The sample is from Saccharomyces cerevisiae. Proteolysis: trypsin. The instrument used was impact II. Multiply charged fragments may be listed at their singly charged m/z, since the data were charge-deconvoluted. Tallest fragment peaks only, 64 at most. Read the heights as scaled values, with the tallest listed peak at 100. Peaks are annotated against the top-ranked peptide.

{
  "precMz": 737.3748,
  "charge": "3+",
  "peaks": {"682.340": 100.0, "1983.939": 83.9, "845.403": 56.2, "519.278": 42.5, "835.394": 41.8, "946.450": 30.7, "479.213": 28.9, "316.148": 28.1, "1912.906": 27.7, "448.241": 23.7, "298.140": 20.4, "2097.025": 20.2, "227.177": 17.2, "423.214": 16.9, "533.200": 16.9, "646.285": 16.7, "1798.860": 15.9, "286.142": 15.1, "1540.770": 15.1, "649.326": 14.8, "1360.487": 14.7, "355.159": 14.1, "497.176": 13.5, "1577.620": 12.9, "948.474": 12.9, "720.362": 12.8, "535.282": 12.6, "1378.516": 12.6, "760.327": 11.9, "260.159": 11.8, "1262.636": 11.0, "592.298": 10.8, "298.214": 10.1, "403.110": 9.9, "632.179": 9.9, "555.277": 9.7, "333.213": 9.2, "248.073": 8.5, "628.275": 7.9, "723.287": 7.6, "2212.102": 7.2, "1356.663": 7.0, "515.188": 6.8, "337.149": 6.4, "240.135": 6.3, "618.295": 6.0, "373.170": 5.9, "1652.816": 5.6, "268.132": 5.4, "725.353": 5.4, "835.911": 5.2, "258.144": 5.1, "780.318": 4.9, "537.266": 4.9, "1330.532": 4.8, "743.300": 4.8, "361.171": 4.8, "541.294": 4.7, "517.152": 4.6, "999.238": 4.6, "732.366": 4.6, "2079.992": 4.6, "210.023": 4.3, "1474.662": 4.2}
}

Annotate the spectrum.
m/z 535.282: y5+
m/z 649.326: y6+
m/z 720.362: y7+
m/z 835.394: y8+
m/z 948.474: y9+
m/z 1540.770: y14+
m/z 1798.860: y16+
m/z 1912.906: y17+
m/z 1983.939: y18+
m/z 2097.025: y19+
m/z 227.177: b2+
m/z 298.214: b3+
m/z 541.294: b5+
m/z 1262.636: b11+
m/z 2079.992: y19-NH3+
m/z 361.171: int. SATT

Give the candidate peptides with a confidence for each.
ILANEEGKPFYLDANSATTR - 99%

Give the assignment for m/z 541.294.
The peak at m/z 541.294 is assigned to b5+, which represents the first 5 residues (ILANE), charge 1+.